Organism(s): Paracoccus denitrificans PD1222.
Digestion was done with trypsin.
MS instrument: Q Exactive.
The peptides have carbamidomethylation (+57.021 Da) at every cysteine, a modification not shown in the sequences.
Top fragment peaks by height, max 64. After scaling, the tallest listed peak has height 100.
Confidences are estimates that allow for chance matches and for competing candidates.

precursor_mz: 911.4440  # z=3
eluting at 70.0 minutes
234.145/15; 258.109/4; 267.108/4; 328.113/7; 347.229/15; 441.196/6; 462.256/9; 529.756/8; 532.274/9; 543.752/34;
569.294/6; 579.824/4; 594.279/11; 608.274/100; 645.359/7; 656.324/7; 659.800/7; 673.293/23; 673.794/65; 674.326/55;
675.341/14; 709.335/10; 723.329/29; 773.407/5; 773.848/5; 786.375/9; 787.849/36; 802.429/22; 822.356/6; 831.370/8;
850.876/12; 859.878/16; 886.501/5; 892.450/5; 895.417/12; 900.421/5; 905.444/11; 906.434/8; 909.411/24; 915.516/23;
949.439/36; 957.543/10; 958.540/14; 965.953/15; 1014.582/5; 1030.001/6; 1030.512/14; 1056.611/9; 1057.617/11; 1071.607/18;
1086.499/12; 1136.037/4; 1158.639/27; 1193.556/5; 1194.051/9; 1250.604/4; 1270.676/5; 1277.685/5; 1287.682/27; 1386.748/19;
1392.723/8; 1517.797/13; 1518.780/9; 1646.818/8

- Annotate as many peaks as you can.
  y2 234.145
y3 347.229
y4 462.256
y7 802.429
y8 915.516
y9 1014.582
y10 1071.607
y11 1158.639
y11 2+ 579.824
y12 1287.682
y13 1386.748
y14 1517.797
y15 1646.818
y16 2+ 892.450
b6 673.293
b7 786.375
b8 949.439
b9 1086.499
b9 2+ 543.752
b10 2+ 608.274
b11 2+ 673.794
b12 2+ 723.329
b13 2+ 787.849
b14 2+ 831.370
b15 2+ 859.878
b16 2+ 909.411
b17 2+ 965.953
b18 2+ 1030.001
b20 2+ 1136.037
b21 2+ 1193.556
y6-H2O 656.324
b14-H2O 2+ 822.356
b15-H2O 2+ 850.876
precursor-H2O 3+ 905.444
internal-HE 267.108
internal-PDD 328.113
internal-PDDL 441.196
b21 2+ isotope 1194.051

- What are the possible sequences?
  1. TREGNDLYHEMVESGVIKPDDLSK - high
Probably co-isolated: TAEQDGYVALQLGAGEAK (2+, m/z 910.96): y6 532.274, y7 645.359, y9 886.501, y10 957.543, y11 1056.611